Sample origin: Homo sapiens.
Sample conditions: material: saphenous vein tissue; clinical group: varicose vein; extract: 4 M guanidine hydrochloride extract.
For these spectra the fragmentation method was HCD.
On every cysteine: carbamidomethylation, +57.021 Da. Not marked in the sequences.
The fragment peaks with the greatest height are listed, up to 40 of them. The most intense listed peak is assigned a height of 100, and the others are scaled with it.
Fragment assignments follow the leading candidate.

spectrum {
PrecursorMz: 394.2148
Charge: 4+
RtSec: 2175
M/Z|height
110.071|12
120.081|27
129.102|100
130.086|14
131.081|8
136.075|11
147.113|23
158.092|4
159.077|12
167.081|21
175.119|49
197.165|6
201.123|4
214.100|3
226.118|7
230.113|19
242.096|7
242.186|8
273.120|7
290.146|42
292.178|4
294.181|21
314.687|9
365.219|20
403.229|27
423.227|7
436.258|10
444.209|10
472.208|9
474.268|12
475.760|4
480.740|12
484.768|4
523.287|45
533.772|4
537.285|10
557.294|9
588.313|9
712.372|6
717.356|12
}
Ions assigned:
y1 +R 175.119
y2 +D 290.146
y3 +L 403.229
y4 +A 474.268
y5 +N 588.313
y6 +E 717.356
y7++ +K 423.227
y8++ +D 480.740
y9++ +L 537.285
y1-NH3 158.092
y2-NH3 273.120
b2-H2O 242.096
b6-NH3 712.372
b8-H2O++ 484.768
Interpretation: QMLKLDKENALDR
ID confidence: 50%
Close rivals: QMLKLDKENAIDR (confidence 50%)
Leucine and isoleucine cannot be told apart here.
Observed mass: 1572.830 Da